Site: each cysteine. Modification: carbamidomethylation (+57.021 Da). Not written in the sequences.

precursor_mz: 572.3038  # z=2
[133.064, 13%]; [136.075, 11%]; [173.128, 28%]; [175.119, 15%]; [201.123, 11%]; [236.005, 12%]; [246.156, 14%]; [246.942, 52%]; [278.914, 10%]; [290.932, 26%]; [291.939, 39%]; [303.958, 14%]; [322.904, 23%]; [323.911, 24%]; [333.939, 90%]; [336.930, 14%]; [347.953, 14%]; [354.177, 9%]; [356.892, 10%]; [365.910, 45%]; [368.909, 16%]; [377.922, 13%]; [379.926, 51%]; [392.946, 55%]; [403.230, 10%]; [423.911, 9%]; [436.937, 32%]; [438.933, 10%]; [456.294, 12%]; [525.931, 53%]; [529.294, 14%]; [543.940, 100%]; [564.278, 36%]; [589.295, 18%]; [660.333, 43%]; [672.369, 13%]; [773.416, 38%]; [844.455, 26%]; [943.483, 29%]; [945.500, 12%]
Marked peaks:
y1: 175.119
y2: 246.156
y4: 456.294
y6: 672.369
y9: 943.483
b2: 201.123
a2: 173.128
Top hit: SLGDVTDLPAR - 90%
Modifications: none | Chemical formula: C48H82N14O18 | Theoretical neutral mass: 1142.5932 Da | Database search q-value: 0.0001 | Precursor neutral mass: 1142.593 Da
Further peaks fit a co-eluting peptide: AGATALAADLDR/2 at m/z 572.80, with y3 403.230, y5 589.295, y6 660.333, y7 773.416, y8 844.455, y9 945.500

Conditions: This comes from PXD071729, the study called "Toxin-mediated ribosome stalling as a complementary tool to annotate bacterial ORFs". The sample was sourced from Mycobacterium tuberculosis H37Rv. Proteolytic enzyme: trypsin. Recorded on Orbitrap Eclipse.